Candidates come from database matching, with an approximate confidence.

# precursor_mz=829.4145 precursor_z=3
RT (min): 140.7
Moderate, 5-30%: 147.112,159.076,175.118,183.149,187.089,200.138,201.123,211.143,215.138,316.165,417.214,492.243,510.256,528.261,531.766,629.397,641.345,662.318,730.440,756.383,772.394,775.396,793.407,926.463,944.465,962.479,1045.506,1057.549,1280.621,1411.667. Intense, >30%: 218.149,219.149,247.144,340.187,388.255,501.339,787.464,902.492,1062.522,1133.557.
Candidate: VFSTPIESTLMFAC[Carbamidomethyl]N[Deamidated]GTQIGLAK (firm, 99%)
Chemical formula: C110H176N26O35S2 | Calculated mass: 2485.2233 Da | Precursor error: -0.6 ppm | Share of listed intensity explained: 84% | Precursor neutral mass: 2485.222 Da | Stretches of unproven order: V1-F2, S3-T9, G20-L21
Explained peaks: y1 = 147.112 | int(GT) = 159.076 | int(PI-CO) = 183.149 | y2-H2O = 200.138 | y2-NH3 = 201.123 | int(PI) = 211.143 | int(TL) = 215.138 | y2 = 218.149 | a2 = 219.149 | b2 = 247.144 | b3-H2O = 316.165 | int(PIE) = 340.187 | y4 = 388.255 | b4-H2O = 417.214 | y5 = 501.339 | int(PIEST) = 528.261 | y10++ = 531.766 | y6 = 629.397 | int(PIESTL) = 641.345 | y7 = 730.440 | y8 = 787.464 | y9 = 902.492 | b9-H2O = 944.465 | b9 = 962.479 | b10-H2O = 1057.549 | y10 = 1062.522 | y11 = 1133.557 | y12 = 1280.621 | y13 = 1411.667

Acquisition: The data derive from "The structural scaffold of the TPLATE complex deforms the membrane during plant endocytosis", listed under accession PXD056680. Material from Arabidopsis thaliana was analysed. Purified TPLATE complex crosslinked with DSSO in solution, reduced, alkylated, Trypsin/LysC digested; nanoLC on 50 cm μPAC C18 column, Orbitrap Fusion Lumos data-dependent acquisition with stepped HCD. The peptides come from proteins digested with trypsin.